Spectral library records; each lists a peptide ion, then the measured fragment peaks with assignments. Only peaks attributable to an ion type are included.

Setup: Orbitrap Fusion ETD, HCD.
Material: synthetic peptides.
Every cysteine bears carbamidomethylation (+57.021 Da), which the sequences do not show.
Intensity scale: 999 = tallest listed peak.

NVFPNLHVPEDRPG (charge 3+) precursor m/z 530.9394
110.071,247(Imm-H) 120.081,563(Imm-F) 173.092,61(y2) 186.123,999(a2) 212.104,93(int PN) 214.118,327(b2)
325.188,95(int PNL) 329.188,112(y3) 335.660,58(y6²⁺) 462.248,138(int PNLH) 561.316,140(int PNLHV) 615.814,599(y11²⁺)
670.314,947(y6) 680.356,116(y12-H2O²⁺) 680.844,108(y12-NH3²⁺) 689.348,807(y12²⁺) 769.380,280(y7) 906.446,247(y8)
1019.532,91(y9)
Assignment confidence: 0.99

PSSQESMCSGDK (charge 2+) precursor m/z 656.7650
129.102,111(y1-H2O) 147.113,130(y1) 157.097,429(a2) 185.091,476(b2) 254.112,198(b3-H2O) 400.181,116(b4)
406.195,312(y4) 566.219,361(y5) 647.758,177(parent-H2O²⁺) 648.255,350(parent-NH3²⁺) 697.269,133(y6) 784.288,706(y7)
913.345,657(y8) 1024.360,140(y9-NH3) 1041.408,356(y9) 1128.424,999(y10) 1129.413,373(y10+i) 1215.459,775(y11)
Assignment confidence: 0.90

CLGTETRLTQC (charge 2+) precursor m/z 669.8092
133.043,138(a1) 179.048,173(y1) 230.114,27(int TQ) 246.127,999(a2) 274.122,181(b2) 289.096,74(y2-H2O)
290.081,80(y2-NH3) 307.107,27(y2) 331.143,137(b3) 660.808,93(parent-H2O²⁺) 677.346,46(y5) 778.388,142(y6)
907.427,119(y7) 1008.483,110(y8) 1032.514,61(b9) 1047.485,90(y9-H2O) 1048.487,92(y9-H2O+i) 1065.497,804(y9)
1160.559,94(b10) 1161.578,62(b10+i)
Assignment confidence: 0.99

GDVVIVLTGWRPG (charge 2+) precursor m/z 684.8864
173.092,231(y2) 272.124,722(b3) 343.196,205(a4) 371.191,556(b4) 385.203,141(y7-NH3²⁺) 484.280,352(b5)
572.294,652(y5) 673.339,634(y6) 786.420,726(y7) 885.493,999(y8) 998.581,696(y9) 1196.662,109(b11)
Assignment confidence: 0.99